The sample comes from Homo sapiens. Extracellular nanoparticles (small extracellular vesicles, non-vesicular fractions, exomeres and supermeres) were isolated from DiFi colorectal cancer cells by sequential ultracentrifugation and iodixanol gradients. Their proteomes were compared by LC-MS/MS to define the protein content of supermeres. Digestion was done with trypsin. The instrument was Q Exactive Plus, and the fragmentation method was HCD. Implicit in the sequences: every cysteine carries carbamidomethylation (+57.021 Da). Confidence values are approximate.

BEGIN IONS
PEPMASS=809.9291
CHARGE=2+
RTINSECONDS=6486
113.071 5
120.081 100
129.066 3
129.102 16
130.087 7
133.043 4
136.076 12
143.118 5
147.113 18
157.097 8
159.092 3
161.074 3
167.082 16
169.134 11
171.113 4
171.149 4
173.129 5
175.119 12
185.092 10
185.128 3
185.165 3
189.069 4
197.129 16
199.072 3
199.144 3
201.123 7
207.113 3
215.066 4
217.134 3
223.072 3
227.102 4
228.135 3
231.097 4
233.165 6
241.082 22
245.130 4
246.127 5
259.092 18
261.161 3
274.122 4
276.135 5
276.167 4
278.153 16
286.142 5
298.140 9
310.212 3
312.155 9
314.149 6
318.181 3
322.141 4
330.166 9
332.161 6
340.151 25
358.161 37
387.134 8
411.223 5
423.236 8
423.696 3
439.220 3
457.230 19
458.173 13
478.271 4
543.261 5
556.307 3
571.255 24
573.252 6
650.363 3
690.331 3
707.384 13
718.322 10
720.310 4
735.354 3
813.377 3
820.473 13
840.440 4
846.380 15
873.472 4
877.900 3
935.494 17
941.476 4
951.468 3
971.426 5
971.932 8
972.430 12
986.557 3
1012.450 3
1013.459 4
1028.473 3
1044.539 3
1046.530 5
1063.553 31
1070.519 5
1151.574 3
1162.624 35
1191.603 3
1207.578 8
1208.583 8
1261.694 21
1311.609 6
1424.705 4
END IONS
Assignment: [Acetyl]-DTVVVQDLGNIFTR
Chance of being right: 0.85
Other candidates: none found
Mods: acetylation on the N-terminus
Formula: C71H115N19O24
Precursor error: +4.6 ppm
Intensity explained: 50%
Bond coverage: 11 of 13
Protein match: Lysosomal protective protein (CTSA, P10619)
Species: Homo sapiens
Observed mass: 1617.844 Da
Residues the ladder does not order: D1-T2, N10-I11
Ion assignments: Imm-F (120.081); b3 (358.161); y10 (1162.624); y9 (1063.553); b3-H2O (340.151); b2-H2O (241.082); y11 (1261.694); b4 (457.230); b2 (259.092); y8 (935.494); y7 (820.473); y6 (707.384); y1 (175.119); a3 (330.166); y3 (423.236); int TV (201.123); int IF-CO (233.165); y9-NH3 (1046.530); int LG-CO (143.118); int DLG (286.142); int TV-CO (173.129); int LG (171.113); y2 (276.167); int VV-CO (171.149); a2 (231.097); int VV (199.144); y5 (650.363); int VQ (228.135); int IF (261.161); b4-H2O (439.220)